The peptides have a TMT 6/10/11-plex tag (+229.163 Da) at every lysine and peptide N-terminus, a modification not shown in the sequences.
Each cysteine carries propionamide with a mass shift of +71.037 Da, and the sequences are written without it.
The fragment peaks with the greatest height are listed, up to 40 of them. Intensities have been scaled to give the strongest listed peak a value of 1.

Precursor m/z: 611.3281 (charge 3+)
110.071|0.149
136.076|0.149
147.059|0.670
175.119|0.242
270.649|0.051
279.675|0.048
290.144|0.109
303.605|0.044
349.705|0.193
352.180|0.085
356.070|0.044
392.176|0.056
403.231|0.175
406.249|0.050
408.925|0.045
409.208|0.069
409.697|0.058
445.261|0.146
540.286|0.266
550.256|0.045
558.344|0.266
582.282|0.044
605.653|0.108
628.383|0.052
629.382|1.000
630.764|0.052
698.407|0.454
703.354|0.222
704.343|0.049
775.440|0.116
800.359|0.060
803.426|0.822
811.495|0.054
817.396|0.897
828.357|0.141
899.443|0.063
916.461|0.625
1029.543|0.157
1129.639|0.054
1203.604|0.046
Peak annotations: 175.119 y1 +R, 290.144 y2 +D, 403.231 y3 +L, 540.286 y4 +H, 270.649 y4++, 703.354 y5 +Y, 352.180 y5++, 817.396 y6 +N, 409.208 y6++, 916.461 y7 +V, 1029.543 y8 +I, 1203.604 y9 +C, 445.261 b2 +QS, 558.344 b3 +L, 629.382 b4 +A, 803.426 b5 +C, 1129.639 b8 +IVN, 800.359 y6-NH3, 899.443 y7-NH3, 605.653 precursor-NH3+++, 110.071 imm(H), 136.076 imm(Y)
Proposed peptide: QSLACIVNYHLDR
Chance of being right: 99%
Modifications: only the fixed ones
Elemental formula: C77[13C]4H131N22[15N]O23S
Theoretical neutral mass: 1830.9613 Da
Precursor mass error: +0.6 ppm
Matched intensity: 72%
Backbone bonds with an ion: 11 of 12
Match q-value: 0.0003
From protein: Nectin-1 (Nectin1, Q9JKF6)
Protein's organism: Mus musculus
Precursor neutral mass: 1830.962 Da
Order not shown by the fragments: Q1-S2

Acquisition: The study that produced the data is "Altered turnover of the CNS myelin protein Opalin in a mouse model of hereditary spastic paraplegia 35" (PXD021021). The origin of the sample is Mus musculus. The sample: material: brain myelin; mixed conditions: wild type and FA2H knockout at 6, 13 and 17 months. The proteins were cleaved with trypsin. Acquisition was done on LTQ Orbitrap Velos. Fragment m/z values are singly charged equivalents where a charge could be assigned, and as recorded otherwise.